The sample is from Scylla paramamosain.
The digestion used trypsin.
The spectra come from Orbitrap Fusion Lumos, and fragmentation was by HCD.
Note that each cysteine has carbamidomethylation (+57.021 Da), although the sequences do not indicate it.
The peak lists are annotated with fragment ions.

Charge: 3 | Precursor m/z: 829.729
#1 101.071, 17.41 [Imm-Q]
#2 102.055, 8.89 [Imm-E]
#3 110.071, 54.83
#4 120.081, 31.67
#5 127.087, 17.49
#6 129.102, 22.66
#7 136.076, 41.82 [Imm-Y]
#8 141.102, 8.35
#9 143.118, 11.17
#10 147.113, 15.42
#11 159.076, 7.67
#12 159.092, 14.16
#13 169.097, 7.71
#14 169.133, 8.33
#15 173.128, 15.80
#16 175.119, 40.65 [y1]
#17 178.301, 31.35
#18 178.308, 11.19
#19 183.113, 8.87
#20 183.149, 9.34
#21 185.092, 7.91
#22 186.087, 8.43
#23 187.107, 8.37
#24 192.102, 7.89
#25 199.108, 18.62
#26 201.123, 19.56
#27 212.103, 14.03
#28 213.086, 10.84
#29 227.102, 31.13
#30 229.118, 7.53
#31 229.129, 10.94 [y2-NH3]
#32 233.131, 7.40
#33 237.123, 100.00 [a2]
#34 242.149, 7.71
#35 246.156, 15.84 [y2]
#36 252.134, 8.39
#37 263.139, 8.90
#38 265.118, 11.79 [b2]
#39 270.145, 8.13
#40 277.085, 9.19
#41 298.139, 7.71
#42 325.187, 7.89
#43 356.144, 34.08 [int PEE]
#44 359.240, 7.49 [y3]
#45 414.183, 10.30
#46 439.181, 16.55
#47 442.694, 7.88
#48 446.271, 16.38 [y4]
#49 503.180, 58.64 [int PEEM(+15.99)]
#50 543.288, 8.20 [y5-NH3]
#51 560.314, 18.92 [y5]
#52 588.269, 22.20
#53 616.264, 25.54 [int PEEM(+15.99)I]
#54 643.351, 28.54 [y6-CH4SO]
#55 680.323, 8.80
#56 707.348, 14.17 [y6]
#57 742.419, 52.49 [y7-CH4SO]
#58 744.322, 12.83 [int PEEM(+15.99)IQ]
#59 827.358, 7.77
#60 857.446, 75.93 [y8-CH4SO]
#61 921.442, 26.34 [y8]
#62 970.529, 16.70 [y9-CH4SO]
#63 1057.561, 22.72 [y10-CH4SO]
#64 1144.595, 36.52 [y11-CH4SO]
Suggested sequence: TYPEEM(+15.99)IQTGISSIDVM(+15.99)NSIAR
ID confidence: highly likely
Mods: oxidation on M6 and oxidation on M17; Chemical formula: C104H171N27O39S2; Theoretical neutral mass: 2486.1669 Da; Backbone bonds with an ion: 8 of 21; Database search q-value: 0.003; Precursor neutral mass: 2486.165 Da; Residues whose order the peaks leave open: T1-Y2, P3-I14, D15-V16